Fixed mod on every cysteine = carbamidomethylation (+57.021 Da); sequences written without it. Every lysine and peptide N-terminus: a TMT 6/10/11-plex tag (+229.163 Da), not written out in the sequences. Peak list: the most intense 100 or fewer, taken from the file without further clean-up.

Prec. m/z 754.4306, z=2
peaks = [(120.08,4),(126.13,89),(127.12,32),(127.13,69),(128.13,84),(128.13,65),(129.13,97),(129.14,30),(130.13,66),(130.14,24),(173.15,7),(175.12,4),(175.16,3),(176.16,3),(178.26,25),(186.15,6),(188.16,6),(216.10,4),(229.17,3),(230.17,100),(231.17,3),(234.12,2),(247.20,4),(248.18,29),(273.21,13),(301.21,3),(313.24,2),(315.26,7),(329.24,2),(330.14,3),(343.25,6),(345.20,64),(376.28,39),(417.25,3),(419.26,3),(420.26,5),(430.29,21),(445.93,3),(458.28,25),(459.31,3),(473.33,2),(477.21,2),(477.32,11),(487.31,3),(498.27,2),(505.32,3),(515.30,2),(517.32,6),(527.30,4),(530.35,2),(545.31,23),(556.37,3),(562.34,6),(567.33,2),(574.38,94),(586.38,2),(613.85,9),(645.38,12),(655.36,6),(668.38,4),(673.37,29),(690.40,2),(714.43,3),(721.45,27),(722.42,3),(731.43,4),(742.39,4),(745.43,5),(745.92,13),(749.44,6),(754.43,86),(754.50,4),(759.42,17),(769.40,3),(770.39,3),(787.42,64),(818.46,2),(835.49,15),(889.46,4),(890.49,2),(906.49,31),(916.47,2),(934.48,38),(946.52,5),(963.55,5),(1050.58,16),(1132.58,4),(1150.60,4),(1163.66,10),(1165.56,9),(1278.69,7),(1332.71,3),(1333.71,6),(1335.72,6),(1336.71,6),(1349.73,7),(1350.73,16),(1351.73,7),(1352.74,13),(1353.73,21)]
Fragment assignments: y1 +K = 376.28, y2 +T = 477.32, y3 +P = 574.38, y4 +F = 721.45, y5 +N = 835.49, y6 +Q = 963.55, y7 +S = 1050.58, y8 +I = 1163.66, b1 +D = 345.20, b2 +I = 458.28, b3 +S = 545.31, b4 +Q = 673.37, b5 +N = 787.42, b6 +F = 934.48, b8 +PT = 1132.58, y2-H2O = 459.31, y3-H2O = 556.37, y5-NH3 = 818.46, y6-NH3 = 946.52, b3-H2O = 527.30, b4-H2O = 655.36, b5-H2O = 769.40, b5-NH3 = 770.39, b6-H2O = 916.47, a2 = 430.29, a3 = 517.32, a4 = 645.38, a5 = 759.42, a6 = 906.49, p-H2O++ = 745.43, p-NH3++ = 745.92, p++ = 754.43, int. SQ = 216.10, int. SQN = 330.14, int. SQNF = 477.21, imm. F = 120.08, whole tag = 230.17, tag reporter = 126.13, tag reporter = 127.12, tag reporter = 127.13, tag reporter = 128.13, tag reporter = 128.13, tag reporter = 129.13, tag reporter = 129.14, tag reporter = 130.13, tag reporter = 130.14, whole tag 13C = 231.17
Candidate peptides:
1. DISQNFPTK: 99%
Theoretical neutral mass: 1506.8448 Da
Precursor mass error: +1.2 ppm
Share of listed intensity explained: 81%
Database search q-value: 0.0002
Measured neutral mass: 1506.847 Da
Order not fixed by the main ion series: none

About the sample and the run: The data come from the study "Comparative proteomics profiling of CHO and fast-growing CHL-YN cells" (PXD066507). The biological material was derived from Cricetulus griseus. Proteolysis: trypsin. The fragmentation method was HCD, and the measurements were made on Orbitrap Fusion Lumos.